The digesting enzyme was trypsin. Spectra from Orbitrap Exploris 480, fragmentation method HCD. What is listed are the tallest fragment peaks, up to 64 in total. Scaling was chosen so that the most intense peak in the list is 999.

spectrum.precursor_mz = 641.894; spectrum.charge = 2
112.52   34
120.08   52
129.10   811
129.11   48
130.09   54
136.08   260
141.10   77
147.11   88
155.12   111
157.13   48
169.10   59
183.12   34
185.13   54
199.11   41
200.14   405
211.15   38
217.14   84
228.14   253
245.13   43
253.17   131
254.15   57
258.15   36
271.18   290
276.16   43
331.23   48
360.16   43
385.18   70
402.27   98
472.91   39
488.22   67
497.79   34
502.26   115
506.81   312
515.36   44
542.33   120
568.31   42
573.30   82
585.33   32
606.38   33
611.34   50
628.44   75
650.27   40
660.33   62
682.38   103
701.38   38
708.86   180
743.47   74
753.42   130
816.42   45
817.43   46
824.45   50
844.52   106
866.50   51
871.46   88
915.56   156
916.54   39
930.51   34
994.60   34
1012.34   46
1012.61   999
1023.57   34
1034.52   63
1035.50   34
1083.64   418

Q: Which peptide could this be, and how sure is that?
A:
#1 AKAPATDLLAALK (99%)

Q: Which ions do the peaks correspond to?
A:
147.11: y1
331.23: y3
402.27: y4
515.36: y5
628.44: y6
743.47: y7
844.52: y8
915.56: y9
1012.61: y10
506.81: y10++
1083.64: y11
542.33: y11++
606.38: y12++
200.14: b2
271.18: b3
129.10: y1-H2O
130.09: y1-NH3
994.60: y10-H2O
183.12: b2-NH3
253.17: b3-H2O
254.15: b3-NH3
141.10: int AP-CO
157.13: int LA-CO
169.10: int AP
185.13: int LA
385.18: int PATD
611.34: int PATDLL

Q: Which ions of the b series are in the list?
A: b2 and b3.

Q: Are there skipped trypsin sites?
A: 1 (after K2).

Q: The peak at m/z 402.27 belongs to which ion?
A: You are looking at y4 at m/z 402.27, which corresponds to the last 4 residues (AALK), charge 1+.

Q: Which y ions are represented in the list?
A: y1, y3, y4, y5, y6, y7, y8, y9, y10, y11 and y12.